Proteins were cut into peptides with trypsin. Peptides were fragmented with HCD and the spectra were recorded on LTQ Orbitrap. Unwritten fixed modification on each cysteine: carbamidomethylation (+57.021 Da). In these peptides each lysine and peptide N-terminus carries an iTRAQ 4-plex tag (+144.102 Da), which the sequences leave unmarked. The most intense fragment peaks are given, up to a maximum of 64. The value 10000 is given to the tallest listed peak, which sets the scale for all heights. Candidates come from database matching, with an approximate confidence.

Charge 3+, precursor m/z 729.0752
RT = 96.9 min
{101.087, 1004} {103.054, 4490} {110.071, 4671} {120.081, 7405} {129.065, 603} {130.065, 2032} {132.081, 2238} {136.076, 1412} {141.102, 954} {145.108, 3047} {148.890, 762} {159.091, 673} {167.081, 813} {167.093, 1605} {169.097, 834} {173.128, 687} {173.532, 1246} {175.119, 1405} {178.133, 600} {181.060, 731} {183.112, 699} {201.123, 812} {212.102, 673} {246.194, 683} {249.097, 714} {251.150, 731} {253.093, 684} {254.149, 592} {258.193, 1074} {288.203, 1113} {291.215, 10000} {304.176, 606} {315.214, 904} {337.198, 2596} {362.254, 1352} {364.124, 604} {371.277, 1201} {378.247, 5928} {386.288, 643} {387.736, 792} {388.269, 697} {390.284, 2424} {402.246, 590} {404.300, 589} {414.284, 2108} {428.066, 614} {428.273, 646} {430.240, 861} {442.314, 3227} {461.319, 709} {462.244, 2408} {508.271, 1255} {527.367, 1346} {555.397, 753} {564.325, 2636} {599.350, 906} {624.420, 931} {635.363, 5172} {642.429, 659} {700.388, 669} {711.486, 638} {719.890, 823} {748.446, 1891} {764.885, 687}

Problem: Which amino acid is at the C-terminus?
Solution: Lysine, written K.

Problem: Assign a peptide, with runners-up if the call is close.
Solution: LIALSIDSVEDHLAWSK
Match confidence: 99%

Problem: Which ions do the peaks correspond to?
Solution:
  110.071 Imm-H
  145.108 cleaved tag
  159.091 Imm-W
  258.193 b1
  291.215 y1
  371.277 b2
  378.247 y2
  442.314 b3
  555.397 b4
  564.325 y3
  624.420 b5-H2O
  635.363 y4
  642.429 b5
  748.446 y5

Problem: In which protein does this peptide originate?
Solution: Peroxiredoxin-6 (PRDX6, P30041), residues 68 to 84.